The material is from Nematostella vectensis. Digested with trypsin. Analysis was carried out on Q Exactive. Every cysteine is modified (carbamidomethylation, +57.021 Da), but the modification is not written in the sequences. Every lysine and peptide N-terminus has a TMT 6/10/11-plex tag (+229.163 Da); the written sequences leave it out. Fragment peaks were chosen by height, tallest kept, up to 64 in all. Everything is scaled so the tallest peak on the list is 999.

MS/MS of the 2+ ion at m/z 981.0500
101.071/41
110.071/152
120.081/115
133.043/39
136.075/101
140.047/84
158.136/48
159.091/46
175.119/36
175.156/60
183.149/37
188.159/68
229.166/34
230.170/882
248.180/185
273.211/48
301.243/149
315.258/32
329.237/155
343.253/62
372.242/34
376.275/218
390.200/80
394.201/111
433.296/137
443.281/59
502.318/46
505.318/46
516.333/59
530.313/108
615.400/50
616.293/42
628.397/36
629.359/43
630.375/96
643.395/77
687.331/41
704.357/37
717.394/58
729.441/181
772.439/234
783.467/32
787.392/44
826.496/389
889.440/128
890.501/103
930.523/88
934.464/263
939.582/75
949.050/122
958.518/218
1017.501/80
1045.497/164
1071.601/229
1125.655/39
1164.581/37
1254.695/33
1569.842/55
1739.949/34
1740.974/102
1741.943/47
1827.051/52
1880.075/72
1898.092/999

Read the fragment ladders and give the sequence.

The precursor, m/z 981.0500 with charge state 2+, has neutral mass 1960.085 Da.

y-ion series, C-terminus onward, starting at 19.018 (water plus a proton):
y1 376.275: +357.257 = K(+229.16)
y2 433.296: +57.021 = G
y(n) 890.501: +457.205 = residues not identified by this step
Intact peptide (MH+) less the final y ion: 1070.59 = residues not identified by this step

With a proton (1.007) as the starting point, the b ladder from the N-terminus reads:
b1 329.237: +328.230 = V with the terminal +229.16
b(n) 443.281: +114.044 = a gap consistent with N, or G + G
b(n) 530.313: +87.032 = S
b(n) 643.395: +113.082 = L/I
b(n) 772.439: +129.044 = E
b(n) 958.518: +186.079 = W
b(n) 1071.601: +113.083 = L/I

These steps get as far as V[gap 114.044]SLEWL[gap 457.205]GK, leaving the gaps open. L stands for leucine or isoleucine, which have the same mass.

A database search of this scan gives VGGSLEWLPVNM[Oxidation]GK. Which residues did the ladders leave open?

Gap 114.044 -> GG (114.043)
Gap 457.205 -> PVNM[Oxidation] (457.200)
The whole peptide comes to 1960.086 Da, against 1960.085 measured.

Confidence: 99%
Fragment annotation: 230.170: intact tag, 826.496: y6-CH4SO, 772.439: b6, 1071.601: b8, 958.518: b7, 376.275: y1, 729.441: y5-CH4SO, 329.237: b1, 301.243: a1, 433.296: y2, 949.050: precursor-CH4SO^2, 530.313: b4, 890.501: y6, 630.375: y4-CH4SO, 930.523: a7, 643.395: b5, 939.582: y7-CH4SO, 516.333: y3-CH4SO, 443.281: b3, 615.400: a5, 159.091: immonium W, 502.318: a4, 1125.655: y8-CH4SO, 1254.695: y9-CH4SO